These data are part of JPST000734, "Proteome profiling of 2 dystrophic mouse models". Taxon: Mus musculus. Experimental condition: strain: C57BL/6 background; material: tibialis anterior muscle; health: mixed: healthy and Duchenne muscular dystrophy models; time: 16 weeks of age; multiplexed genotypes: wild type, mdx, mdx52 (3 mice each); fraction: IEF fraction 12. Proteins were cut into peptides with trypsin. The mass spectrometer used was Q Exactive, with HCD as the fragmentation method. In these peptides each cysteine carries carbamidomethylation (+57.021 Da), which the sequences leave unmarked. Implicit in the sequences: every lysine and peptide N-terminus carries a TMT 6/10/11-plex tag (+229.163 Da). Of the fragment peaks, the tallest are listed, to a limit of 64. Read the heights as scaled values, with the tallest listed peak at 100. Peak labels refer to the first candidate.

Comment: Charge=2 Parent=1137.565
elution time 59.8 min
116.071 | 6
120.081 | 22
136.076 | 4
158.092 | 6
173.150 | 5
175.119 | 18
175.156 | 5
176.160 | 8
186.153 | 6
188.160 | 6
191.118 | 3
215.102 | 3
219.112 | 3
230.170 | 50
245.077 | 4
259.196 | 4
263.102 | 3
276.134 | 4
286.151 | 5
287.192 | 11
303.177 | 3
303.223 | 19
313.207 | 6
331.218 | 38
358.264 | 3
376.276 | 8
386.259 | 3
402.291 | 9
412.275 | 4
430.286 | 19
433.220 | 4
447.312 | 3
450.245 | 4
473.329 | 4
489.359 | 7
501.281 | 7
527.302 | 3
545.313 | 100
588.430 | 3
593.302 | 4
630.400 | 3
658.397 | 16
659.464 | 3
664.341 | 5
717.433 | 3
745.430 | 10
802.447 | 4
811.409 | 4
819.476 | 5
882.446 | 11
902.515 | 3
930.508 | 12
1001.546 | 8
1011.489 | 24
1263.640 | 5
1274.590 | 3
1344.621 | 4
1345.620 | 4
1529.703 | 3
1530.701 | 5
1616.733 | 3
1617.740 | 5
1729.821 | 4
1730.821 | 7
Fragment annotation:
175.12	y1 +R
303.18	y2 +Q
450.25	y3 +F
593.30	y4 +E[Methyl]
664.34	y5 +A
811.41	y6 +F
882.45	y7 +A
1011.49	y8 +E
1344.62	y11 +AFD
1529.70	y13 +GQ
1616.73	y14 +S
1729.82	y15 +L
331.22	b1 +T
430.29	b2 +V
545.31	b3 +D
658.40	b4 +L
745.43	b5 +S
802.45	b6 +G
930.51	b7 +Q
1001.55	b8 +A
1263.64	b10 +FD
158.09	y1-NH3
286.15	y2-NH3
433.22	y3-NH3
412.28	b2-H2O
527.30	b3-H2O
303.22	a1
402.29	a2
630.40	a4
717.43	a5
902.52	a7
191.12	internal AF-CO
215.10	internal VD
219.11	internal AF
245.08	internal DE
263.10	internal FD
276.13	internal FQ
120.08	imm(F)
230.17	whole tag
1345.62	y11 isotope
1530.70	y13 isotope
1617.74	y14 isotope
1730.82	y15 isotope
Top hit: TVDLSGQAFDEAFAE[Methyl]FQR
Confidence: 90%
Close rivals: none close
Modified residues: methylation on E15; Molecular formula: C99[13C]4H153N24[15N]O33; Intensity explained: 81%; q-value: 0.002; Protein match: Myomesin-1 (Myom1, Q62234); Protein positions: 1525-1542; Protein's organism: Mus musculus; Observed mass: 2273.115 Da